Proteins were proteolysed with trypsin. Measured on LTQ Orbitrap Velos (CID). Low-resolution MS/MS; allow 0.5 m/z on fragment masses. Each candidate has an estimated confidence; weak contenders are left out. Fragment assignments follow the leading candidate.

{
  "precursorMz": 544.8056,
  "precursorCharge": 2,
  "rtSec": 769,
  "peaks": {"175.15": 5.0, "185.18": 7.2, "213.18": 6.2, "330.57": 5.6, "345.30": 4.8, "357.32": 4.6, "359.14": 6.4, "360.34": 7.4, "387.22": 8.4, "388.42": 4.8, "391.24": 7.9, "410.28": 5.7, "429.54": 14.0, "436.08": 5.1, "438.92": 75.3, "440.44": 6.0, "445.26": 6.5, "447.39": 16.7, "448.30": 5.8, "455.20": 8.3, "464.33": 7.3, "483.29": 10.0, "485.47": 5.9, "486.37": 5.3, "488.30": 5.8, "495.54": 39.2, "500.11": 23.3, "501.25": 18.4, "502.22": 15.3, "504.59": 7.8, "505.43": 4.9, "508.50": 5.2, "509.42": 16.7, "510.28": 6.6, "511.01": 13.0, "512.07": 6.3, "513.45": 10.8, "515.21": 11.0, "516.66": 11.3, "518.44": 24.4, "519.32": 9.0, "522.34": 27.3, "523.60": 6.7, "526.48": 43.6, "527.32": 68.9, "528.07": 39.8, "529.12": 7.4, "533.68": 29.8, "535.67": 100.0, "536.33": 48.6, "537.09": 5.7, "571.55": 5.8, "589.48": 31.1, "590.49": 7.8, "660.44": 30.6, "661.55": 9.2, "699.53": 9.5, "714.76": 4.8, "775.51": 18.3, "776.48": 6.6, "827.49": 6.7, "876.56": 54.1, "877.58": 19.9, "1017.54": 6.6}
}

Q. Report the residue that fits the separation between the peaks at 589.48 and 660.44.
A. Peak-to-peak difference 70.96; matches alanine (A), residue mass 71.04.

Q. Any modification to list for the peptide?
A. No, none to report.

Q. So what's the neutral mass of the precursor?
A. The calculation (m/z − 1.00728) × 2 returns 1087.597 Da.

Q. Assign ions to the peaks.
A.
175.15  y1 +R
360.34  y3 +GK
447.39  y4 +S
518.44  y5 +A
589.48  y6 +A
660.44  y7 +A
775.51  y8 +D
876.56  y9 +T
438.92  y9²⁺
495.54  y10²⁺ +L
213.18  b2 +VL
185.18  a2
535.67  precursor-H2O²⁺
448.30  y4 isotope
519.32  y5 isotope
590.49  y6 isotope
661.55  y7 isotope
776.48  y8 isotope
877.58  y9 isotope

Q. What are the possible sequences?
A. VLTDAAASGKR
Probability correct: 0.99

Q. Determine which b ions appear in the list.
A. b2.

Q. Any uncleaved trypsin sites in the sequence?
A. Number missed: 1, directly after K10.

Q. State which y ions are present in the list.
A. y1, y3, y4, y5, y6, y7, y8, y9 and y10.